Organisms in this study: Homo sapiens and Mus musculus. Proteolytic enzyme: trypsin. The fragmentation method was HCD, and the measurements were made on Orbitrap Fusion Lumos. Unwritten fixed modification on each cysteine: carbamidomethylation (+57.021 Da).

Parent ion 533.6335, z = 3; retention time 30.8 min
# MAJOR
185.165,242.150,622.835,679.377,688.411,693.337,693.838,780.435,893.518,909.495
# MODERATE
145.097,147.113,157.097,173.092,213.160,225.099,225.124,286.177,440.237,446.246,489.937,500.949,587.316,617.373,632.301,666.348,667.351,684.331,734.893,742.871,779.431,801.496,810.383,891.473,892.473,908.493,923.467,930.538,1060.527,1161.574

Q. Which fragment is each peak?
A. 679.377 [y12++] | 688.411 [y6] | 622.835 [y11++] | 242.150 [b2] | 734.893 [y13-NH3++] | 617.373 [y5] | 587.316 [y10++] | 147.113 [y1] | 801.496 [y7] | 930.538 [y8] | 225.124 [b2-NH3]

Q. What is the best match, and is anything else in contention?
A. LQLANEEIAQVRSK
Reliability: 0.99
Likely also present: IVSHTHLGVNMFDK/3 at m/z 533.28, with 213.160 [b2] | 810.383 [y7] | 923.467 [y8] | 1060.527 [y9] | 1161.574 [y10]